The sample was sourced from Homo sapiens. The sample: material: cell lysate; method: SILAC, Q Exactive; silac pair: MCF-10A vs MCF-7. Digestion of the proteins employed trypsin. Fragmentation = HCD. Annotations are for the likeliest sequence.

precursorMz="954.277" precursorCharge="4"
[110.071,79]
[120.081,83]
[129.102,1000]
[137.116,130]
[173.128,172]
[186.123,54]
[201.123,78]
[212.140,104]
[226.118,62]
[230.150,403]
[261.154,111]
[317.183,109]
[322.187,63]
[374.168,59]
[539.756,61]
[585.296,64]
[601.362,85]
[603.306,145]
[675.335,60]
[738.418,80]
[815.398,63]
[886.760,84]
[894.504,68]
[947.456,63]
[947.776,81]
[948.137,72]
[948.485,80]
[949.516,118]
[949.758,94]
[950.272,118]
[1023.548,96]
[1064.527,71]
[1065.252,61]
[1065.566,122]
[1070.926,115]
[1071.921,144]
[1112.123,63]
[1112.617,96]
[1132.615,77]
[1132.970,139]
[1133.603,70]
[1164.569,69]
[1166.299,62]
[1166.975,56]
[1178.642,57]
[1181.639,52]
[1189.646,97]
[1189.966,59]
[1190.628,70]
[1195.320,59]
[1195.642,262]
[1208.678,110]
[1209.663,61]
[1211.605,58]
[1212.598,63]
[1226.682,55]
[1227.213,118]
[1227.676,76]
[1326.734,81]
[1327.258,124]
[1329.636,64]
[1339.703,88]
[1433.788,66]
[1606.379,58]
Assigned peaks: 110.071 immonium H, 120.081 immonium F, 129.102 y(1)-18, 173.128 int VT-28, 186.123 int GK, 201.123 int VT, 212.140 b(2)-18, 226.118 int GAP, 230.150 b(2), 261.154 y(2), 317.183 b(3), 585.296 b(7)-18, 601.362 y(6), 603.306 b(7), 738.418 y(7), 894.504 y(9), 948.485 b(10), 949.758 prec-18^4, 1023.548 y(10), 1071.921 b(31)^3, 1112.123 y(21)^2, 1112.617 y(21)^2 iso1, 1132.970 y(33)^3, 1181.639 b(23)^2, 1195.642 y(35)^3, 1208.678 y(12), 1226.682 y(23)^2, 1326.734 y(25)^2, 1339.703 y(13), 1433.788 y(27)^2, 1606.379 y(30)^2
Putative peptide: TKSTGGAPTFN[Deamidated]VTVTKTDKTLVLLMGKEGVHGGLINK
Confidence in the match: likely, 80%
Other candidates: TKSTGGAPTFNVTVTKTDKTLVLLMGKEGVHGGLINK with an M+1 precursor [long shot, 10%]
Either deamidation, or the instrument picked a heavier isotope.
Protein match: Profilin-1 (PFN1, P07737)
Taxon: Homo sapiens
Neutral mass: 3813.079 Da